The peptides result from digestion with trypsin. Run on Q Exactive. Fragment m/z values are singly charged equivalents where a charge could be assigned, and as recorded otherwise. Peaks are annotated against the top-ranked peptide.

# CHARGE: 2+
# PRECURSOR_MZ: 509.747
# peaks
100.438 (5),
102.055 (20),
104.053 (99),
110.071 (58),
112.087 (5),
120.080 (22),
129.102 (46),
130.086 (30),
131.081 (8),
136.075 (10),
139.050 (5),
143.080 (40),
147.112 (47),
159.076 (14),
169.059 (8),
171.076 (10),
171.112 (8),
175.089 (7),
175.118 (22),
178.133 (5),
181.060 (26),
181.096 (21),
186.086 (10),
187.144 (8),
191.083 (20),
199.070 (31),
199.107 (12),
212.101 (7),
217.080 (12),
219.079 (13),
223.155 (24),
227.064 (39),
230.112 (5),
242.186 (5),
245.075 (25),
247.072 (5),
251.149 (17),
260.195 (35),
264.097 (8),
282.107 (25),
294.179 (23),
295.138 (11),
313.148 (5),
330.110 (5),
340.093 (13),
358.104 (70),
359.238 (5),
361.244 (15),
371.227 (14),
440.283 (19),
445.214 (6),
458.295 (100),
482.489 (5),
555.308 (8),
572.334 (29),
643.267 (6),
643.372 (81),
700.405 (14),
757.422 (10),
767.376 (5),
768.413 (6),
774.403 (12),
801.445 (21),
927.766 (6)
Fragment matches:
  147.112 y1
  260.195 y2
  361.244 y3
  458.295 y4
  572.334 y5
  643.372 y6
  774.403 y7
  245.075 b2
  129.102 y1-H2O
  130.086 y1-NH3
  242.186 y2-H2O
  440.283 y4-H2O
  555.308 y5-NH3
  227.064 b2-H2O
  358.104 b3-H2O
  102.055 a1
  217.080 a2
  171.112 int(PT-CO)
  181.096 int(PT-H2O)
  186.086 int(AN)
  199.107 int(PT)
  212.101 int(NP)
  219.079 int(DM-CO)
  247.072 int(DM)
  295.138 int(NPT-H2O)
  313.148 int(NPT)
  104.053 imm M
Proposed sequence: EDMANPTLK
Confidence in the match: 99%
Mods: none | Molecular formula: C42H71N11O16S | Calculated mass: 1017.4801 Da | Order not shown by the fragments: E1-D2